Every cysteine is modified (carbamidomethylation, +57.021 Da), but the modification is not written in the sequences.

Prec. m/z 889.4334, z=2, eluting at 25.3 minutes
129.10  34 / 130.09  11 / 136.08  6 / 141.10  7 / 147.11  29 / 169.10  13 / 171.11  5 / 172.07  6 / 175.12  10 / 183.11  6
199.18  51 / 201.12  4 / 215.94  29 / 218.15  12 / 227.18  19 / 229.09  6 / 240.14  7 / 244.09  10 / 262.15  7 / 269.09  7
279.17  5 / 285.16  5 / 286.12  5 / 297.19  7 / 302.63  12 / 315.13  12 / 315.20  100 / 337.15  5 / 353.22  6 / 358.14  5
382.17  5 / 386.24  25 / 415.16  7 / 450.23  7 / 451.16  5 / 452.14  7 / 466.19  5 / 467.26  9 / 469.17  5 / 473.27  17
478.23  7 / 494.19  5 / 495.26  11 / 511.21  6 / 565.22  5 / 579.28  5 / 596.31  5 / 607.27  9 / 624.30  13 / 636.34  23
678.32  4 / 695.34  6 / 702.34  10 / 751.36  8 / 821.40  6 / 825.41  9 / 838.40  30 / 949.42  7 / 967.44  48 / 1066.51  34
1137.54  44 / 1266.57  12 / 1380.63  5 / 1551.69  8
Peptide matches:
1) LLGNNEAVESDYSAPAK (prob. 0.99)
Precursor error: -0.4 ppm | Explained intensity: 75% | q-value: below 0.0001 | Protein: Telomerase protein component 1 (EmuJ_001036600, A0A068YDL3) | Position in protein: 34-50 | Organism: Echinococcus multilocularis | Order taken from the database: G3-N4, N5-E6
Peak labels:
* 147.11 = y(1)
* 218.15 = y(2)
* 315.20 = y(3)
* 386.24 = y(4)
* 473.27 = y(5)
* 636.34 = y(6)
* 751.36 = y(7)
* 838.40 = y(8)
* 967.44 = y(9)
* 1066.51 = y(10)
* 1137.54 = y(11)
* 1380.63 = y(13)
* 1551.69 = y(15)
* 227.18 = b(2)
* 129.10 = y(1)-H2O
* 130.09 = y(1)-NH3
* 201.12 = y(2)-NH3
* 297.19 = y(3)-H2O
* 949.42 = y(9)-H2O
* 495.26 = b(5)-NH3
* 624.30 = b(6)-NH3
* 695.34 = b(7)-NH3
* 199.18 = a(2)
* 141.10 = int AP-CO
* 169.10 = int AP
* 171.11 = int LG
* 172.07 = int GN
* 229.09 = int NN
* 240.14 = int APA
* 244.09 = int NE
* 285.16 = int LGN
* 286.12 = int GNN
* 315.13 = int NEA
* 358.14 = int NNE
* 415.16 = int GNNE
* 136.08 = Y immonium

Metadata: This one is from Echinococcus multilocularis. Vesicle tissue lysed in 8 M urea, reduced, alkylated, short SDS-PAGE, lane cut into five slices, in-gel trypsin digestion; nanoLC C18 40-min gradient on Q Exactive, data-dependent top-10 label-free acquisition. Sample conditions: material: metacestode vesicle tissue; method: nanoLC C18, Q Exactive, data-dependent label-free. Enzyme: trypsin. How were the ions fragmented? By HCD.